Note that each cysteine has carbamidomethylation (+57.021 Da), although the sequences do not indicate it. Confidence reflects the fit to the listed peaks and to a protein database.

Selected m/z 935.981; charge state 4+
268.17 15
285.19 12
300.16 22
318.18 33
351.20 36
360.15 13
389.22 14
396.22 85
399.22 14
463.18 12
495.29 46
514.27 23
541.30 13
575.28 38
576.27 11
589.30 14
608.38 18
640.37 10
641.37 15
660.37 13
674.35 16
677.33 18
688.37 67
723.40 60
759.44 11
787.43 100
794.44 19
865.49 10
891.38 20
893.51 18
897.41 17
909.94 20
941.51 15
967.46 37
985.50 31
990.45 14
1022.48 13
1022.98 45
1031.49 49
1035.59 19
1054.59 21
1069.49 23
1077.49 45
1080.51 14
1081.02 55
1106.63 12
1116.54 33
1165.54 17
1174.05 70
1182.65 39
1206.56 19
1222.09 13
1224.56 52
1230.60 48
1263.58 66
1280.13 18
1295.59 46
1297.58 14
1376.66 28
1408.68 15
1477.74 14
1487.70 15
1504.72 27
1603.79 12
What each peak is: int PGL 268.17, int GEI 300.16, b3 318.18, y3 351.20, b4 389.22, int PGLQ 396.22, int GEIV 399.22, int PGLQV 495.29, y4 514.27, b6 575.28, int PGLQVL 608.38, a7 660.37, y5 677.33, b7 688.37, a8 759.44, b8 787.43, y7 897.41, y16²⁺ 909.94, b10 941.51, y17²⁺ 967.46, y27³⁺ 985.50, y18-H2O²⁺ 1022.48, y18-NH3²⁺ 1022.98, y18²⁺ 1031.49, b11 1054.59, y9 1069.49, y19²⁺ 1081.02, y20²⁺ 1116.54, y21-NH3²⁺ 1165.54, y21²⁺ 1174.05, b12 1182.65, y10 1206.56, y22-NH3²⁺ 1222.09, y22²⁺ 1230.60, y11 1263.58, y23²⁺ 1280.13, y12 1376.66, y27²⁺ 1477.74, y13-NH3 1487.70, y13 1504.72, y14 1603.79
Best hit: VFAAGEIVPGLQVLDAVQN(+0.98)NTVQIGHTAGYYYFGK, probability 65%; alternatively VFAAGEIVPGLQVLDAVQN(+0.98)NTVQLGHTAGYYYFGK, probability 25%; alternatively VFAAGEIVPGLQVLDAVQNN(+0.98)TVQIGHTAGYYYFGK, probability 5%
Precursor neutral mass: 3739.895 Da

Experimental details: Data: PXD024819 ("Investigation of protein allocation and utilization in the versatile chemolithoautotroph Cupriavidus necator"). Material from Cupriavidus necator H16 was analysed. The study asks how the chemolithoautotroph Cupriavidus necator H16 allocates its proteome across growth conditions. Cells were grown in chemostats limited by fructose, formate, succinate or ammonium, with the dilution (growth) rate raised stepwise from 0.05 to 0.25 per hour. Steady-state proteomes were quantified label-free and used to constrain a resource balance analysis model. Experimental condition: strain: H16 (DSM 428); genome: GCA_000009285.2; material: whole cells; setting: chemostat steady state; medium: minimal medium, ammonium limitation (fructose carbon source); dilution rate: 0.25 per hour. Proteins were cut into peptides with trypsin. Instrument = Q Exactive HF; fragmentation = HCD.